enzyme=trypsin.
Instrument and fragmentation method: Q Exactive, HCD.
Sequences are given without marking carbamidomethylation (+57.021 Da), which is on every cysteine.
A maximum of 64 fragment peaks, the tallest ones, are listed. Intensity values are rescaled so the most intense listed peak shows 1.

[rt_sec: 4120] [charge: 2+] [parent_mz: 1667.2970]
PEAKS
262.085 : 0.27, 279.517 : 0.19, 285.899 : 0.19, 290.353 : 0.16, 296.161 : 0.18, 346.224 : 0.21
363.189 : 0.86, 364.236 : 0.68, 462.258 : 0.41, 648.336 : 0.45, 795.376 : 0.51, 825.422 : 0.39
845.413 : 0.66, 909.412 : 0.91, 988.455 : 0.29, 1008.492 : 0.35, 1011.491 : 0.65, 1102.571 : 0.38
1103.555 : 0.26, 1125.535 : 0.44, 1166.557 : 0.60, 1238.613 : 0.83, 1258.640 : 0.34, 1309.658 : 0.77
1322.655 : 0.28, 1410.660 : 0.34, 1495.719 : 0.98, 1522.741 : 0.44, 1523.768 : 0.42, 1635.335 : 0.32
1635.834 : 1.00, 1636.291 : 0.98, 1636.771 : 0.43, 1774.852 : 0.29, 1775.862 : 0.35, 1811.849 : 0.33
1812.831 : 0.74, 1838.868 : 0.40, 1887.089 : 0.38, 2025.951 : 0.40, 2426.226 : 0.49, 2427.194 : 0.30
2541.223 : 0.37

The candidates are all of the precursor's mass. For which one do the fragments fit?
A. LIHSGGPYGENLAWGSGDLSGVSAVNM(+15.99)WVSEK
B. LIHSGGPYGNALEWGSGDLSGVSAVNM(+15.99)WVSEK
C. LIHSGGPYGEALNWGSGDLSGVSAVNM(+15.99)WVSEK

The answer is A. Compare the matched b and y ions: 18 for A, 15 for B and 16 for C.

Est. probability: 99%
Fragment annotation: 1495.719 -> b14 | 909.412 -> y7 | 363.189 -> y3 | 1238.613 -> b12 | 1309.658 -> b13 | 364.236 -> b3 | 845.413 -> y7-CH4SO | 1011.491 -> b10 | 1166.557 -> y10 | 795.376 -> y6 | 648.336 -> y5 | 1522.741 -> y14 | 1125.535 -> b11 | 462.258 -> y4 | 1838.868 -> y18 | 825.422 -> b8 | 1008.492 -> y8 | 1258.640 -> y12-CH4SO | 1811.849 -> b18 | 1322.655 -> y12 | 262.085 -> internal NM(+15.99) | 346.224 -> b3-H2O